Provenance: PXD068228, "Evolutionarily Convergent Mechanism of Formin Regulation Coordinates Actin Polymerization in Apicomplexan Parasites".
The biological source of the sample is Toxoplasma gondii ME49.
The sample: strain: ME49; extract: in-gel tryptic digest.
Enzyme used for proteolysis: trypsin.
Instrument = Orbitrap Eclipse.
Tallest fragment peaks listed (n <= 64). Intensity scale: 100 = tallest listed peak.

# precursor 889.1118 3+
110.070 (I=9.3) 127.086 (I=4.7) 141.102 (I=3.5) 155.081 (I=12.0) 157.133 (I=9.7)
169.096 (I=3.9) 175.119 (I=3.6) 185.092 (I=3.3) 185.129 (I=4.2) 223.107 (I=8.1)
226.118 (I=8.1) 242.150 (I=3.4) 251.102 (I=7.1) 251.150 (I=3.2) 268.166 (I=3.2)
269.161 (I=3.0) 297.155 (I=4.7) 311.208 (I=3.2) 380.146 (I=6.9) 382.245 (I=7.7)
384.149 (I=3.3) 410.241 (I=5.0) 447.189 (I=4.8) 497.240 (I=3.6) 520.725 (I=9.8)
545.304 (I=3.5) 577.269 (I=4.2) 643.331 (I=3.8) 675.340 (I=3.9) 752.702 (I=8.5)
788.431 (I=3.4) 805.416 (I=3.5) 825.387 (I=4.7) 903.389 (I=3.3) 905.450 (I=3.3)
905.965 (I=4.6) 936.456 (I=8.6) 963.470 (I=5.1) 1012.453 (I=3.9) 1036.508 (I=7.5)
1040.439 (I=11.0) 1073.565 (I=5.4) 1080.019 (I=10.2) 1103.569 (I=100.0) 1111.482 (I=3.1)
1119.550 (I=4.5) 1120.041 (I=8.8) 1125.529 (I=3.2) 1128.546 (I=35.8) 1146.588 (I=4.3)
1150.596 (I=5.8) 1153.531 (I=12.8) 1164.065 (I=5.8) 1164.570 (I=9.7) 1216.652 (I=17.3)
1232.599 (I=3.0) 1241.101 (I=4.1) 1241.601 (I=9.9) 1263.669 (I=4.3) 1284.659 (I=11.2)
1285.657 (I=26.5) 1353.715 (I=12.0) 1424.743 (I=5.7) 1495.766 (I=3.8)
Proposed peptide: ALGPAPSFDAENAAHLPSSSSLVSSPR
Confidence: firm
Chemical formula: C115H181N33O40
Theoretical neutral mass: 2664.3144 Da
Explained intensity: 66%
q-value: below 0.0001
Protein: SWI2/SNF2 Brahma-like putative (TGME49_278440, S8GAJ1)
Protein positions: 858-884
Stretches of unproven order: A1-L2, F8-D9, A10-E11, P17-L22, V23-P26
Annotation: {"immonium H": 110.070, "int. GP-CO": 127.086, "int. PA-CO": 141.102, "int. GP": 155.081, "a2": 157.133, "int. PA": 169.096, "y1": 175.119, "int. PS": 185.092, "b2": 185.129, "int. GPA": 226.118, "b3": 242.150, "int. HL": 251.150, "int. LGP": 268.166, "a5": 382.245, "b5": 410.241, "int. PSFD": 447.189, "y5": 545.304, "y16²⁺": 805.416, "y18²⁺": 905.450, "y20²⁺": 1036.508, "y21²⁺": 1080.019, "y11": 1103.569, "y22-H2O²⁺": 1119.550, "y22-NH3²⁺": 1120.041, "y22²⁺": 1128.546, "b12-NH3": 1153.531, "y23²⁺": 1164.065, "y23²⁺ M+1": 1164.570, "y12": 1216.652, "y25-NH3²⁺": 1232.599, "y25²⁺": 1241.101, "y25²⁺ M+1": 1241.601, "y13": 1353.715, "y14": 1424.743, "y15": 1495.766}